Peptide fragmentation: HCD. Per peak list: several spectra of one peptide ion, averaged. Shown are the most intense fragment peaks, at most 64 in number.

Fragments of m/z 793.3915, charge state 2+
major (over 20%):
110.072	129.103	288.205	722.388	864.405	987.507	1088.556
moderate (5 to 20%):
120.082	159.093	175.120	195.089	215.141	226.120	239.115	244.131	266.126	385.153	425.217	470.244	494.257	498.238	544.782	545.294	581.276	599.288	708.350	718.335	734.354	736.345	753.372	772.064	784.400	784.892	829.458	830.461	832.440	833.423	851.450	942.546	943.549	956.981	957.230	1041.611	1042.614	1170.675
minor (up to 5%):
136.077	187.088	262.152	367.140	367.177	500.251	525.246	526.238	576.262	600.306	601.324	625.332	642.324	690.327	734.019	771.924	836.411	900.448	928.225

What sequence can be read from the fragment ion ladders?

Converting the precursor at m/z 793.3915 (2+) to neutral mass gives 1584.768 Da.

y ions in order from the C-terminus, measured from water plus a proton (19.018):
y1 175.120: +156.102 = R
y2 262.152: +87.032 = S
y3 425.217: +163.065 = Y
y5 625.332: +200.115 = tentatively L/I + S, or T + V, order unknown
y6 722.388: +97.056 = P
y8 987.507: +265.119 = tentatively H + Q, order unknown
y9 1088.556: +101.049 = T
Gap from the last y ion to MH+: 497.22 = a stretch of undetermined residues

b series, read from the N-terminus, beginning at a proton (1.007):
b 385.153: +384.146 = a stretch of undetermined residues
b 498.238: +113.085 = L/I
b 599.288: +101.050 = T
b 736.345: +137.057 = H
b 864.405: +128.060 = Q

Partial sequence: <384.146>LTHQP<200.115>YSR. L is written for L/I.

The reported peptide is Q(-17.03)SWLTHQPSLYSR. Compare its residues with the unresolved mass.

Q(-17.03)SW accounts for the 384.146 gap (calc. 384.143).
SL accounts for the 200.115 gap (calc. 200.116).
Calculated mass 1584.768 Da; observed 1584.768 Da.

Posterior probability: 99%
Fragment assignments: [(175.12, "y1+"), (262.15, "y2+"), (425.22, "y3+"), (625.33, "y5+"), (722.39, "y6+"), (987.51, "y8+"), (494.26, "y8++"), (1088.56, "y9+"), (544.78, "y9++"), (601.32, "y10++"), (385.15, "b3+"), (498.24, "b4+"), (599.29, "b5+"), (736.35, "b6+"), (864.41, "b7+"), (832.44, "y7-H2O+"), (833.42, "y7-NH3+"), (367.14, "b3-H2O+"), (718.34, "b6-H2O+"), (470.24, "a4+"), (708.35, "a6+"), (836.41, "a7+"), (215.14, "int LT"), (226.12, "int QP"), (239.12, "int TH"), (266.13, "int HQ"), (367.18, "int THQ"), (110.07, "imm H"), (136.08, "imm Y"), (159.09, "imm W")]